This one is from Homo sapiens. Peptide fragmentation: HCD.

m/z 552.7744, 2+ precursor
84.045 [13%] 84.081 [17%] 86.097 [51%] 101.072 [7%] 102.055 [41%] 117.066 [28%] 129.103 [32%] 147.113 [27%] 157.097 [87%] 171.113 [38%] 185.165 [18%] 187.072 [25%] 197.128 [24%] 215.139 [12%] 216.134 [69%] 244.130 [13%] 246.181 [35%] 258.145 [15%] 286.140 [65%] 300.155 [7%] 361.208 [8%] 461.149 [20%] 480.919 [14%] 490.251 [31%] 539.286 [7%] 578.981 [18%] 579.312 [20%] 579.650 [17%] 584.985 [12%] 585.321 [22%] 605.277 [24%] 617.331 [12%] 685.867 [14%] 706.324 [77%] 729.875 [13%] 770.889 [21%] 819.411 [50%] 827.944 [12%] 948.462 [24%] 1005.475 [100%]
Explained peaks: 147.113 = y1, 246.181 = y2, 361.208 = y3, 490.251 = y4, 605.277 = y5, 706.324 = y6, 819.411 = y7, 1005.475 = y9, 157.097 = b2, 286.140 = b3, 129.103 = a2, 258.145 = a3, 187.072 = int GE, 197.128 = int LT-H2O, 215.139 = int LT, 300.155 = int GEL, 461.149 = int TDED, 84.045 = immonium E-H2O, 84.081 = immonium K-NH3, 86.097 = immonium L/I, 102.055 = immonium E
First choice: VGELTDEDVK
Estimated probability: 99%
Runners-up: none found
Intensity explained: 67%